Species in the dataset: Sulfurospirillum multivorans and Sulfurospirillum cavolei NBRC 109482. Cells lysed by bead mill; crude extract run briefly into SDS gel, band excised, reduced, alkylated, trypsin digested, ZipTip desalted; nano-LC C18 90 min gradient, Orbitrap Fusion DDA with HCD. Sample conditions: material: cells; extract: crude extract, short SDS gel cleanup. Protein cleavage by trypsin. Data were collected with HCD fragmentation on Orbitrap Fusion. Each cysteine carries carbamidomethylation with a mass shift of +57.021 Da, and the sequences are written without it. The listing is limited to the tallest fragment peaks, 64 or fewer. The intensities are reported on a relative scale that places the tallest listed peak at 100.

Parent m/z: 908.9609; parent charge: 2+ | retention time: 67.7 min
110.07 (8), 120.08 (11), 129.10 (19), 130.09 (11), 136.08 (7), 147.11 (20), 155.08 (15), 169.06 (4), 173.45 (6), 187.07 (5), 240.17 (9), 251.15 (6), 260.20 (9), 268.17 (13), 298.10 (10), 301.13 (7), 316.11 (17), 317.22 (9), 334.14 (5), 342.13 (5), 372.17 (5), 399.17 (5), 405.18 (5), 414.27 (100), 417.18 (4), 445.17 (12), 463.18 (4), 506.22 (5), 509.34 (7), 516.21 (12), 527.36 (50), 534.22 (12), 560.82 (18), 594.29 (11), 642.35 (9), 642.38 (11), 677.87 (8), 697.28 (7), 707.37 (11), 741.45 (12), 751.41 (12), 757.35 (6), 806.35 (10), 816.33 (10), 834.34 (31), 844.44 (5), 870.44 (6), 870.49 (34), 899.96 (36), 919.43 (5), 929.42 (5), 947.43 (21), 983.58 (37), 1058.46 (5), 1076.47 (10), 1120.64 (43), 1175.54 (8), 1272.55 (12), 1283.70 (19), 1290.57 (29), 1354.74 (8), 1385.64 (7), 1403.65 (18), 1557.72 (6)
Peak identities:
147.11  y1
260.20  y2
317.22  y3
414.27  y4
527.36  y5
642.38  y6
741.45  y7
870.49  y8
983.58  y9
1120.64  y10
560.82  y10^2
1283.70  y11
642.35  y11^2
1354.74  y12
677.87  y12^2
751.41  y13^2
844.44  y15^2
187.07  b2
316.11  b3
463.18  b4
534.22  b5
697.28  b6
834.34  b7
947.43  b8
1076.47  b9
1175.54  b10
1290.57  b11
1403.65  b12
1557.72  b14
129.10  y1-H2O
130.09  y1-NH3
169.06  b2-H2O
298.10  b3-H2O
445.17  b4-H2O
516.21  b5-H2O
816.33  b7-H2O
929.42  b8-H2O
1058.46  b9-H2O
1272.55  b11-H2O
1385.64  b12-H2O
506.22  a5
806.35  a7
919.43  a8
899.96  parent-H2O^2
155.08  int PG
251.15  int HI
268.17  int LPG
301.13  int YH
334.14  int GEF
372.17  int AYH
405.18  int GEFA
110.07  imm(H)
120.08  imm(F)
136.08  imm(Y)
Best match: EGEFAYHIEVDLPGIK
Certainty: very high
Monoisotopic mass: 1815.9043 Da
Neutral mass: 1815.907 Da
Residues whose order the peaks leave open: none